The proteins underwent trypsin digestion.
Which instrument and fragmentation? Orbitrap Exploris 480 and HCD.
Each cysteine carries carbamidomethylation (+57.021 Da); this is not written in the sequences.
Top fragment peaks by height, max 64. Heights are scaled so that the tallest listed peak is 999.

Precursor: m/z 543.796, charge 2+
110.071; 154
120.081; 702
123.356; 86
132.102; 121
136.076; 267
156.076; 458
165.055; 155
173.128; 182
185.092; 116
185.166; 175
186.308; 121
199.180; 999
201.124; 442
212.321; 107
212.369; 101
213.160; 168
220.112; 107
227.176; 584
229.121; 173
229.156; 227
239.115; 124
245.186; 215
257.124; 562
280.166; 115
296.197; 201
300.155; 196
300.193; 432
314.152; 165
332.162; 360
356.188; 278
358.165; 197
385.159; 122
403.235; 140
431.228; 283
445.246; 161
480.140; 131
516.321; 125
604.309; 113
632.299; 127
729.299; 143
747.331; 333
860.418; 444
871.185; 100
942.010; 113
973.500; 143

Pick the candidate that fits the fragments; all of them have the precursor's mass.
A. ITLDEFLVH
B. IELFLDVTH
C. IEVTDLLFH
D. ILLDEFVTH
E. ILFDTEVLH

D
Ion matches (b and y): 2 for A, 4 for B, 2 for C, 8 for D and 4 for E.

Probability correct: 99%
Fragment ions: Imm-H 110.071, Imm-F 120.081, y1 156.076, VT-CO internal 173.128, a2 199.180, VT internal 201.124, b2 227.176, y2-H2O 239.115, y2 257.124, y3 356.188, y5 632.299, y6 747.331, y7 860.418, y8 973.500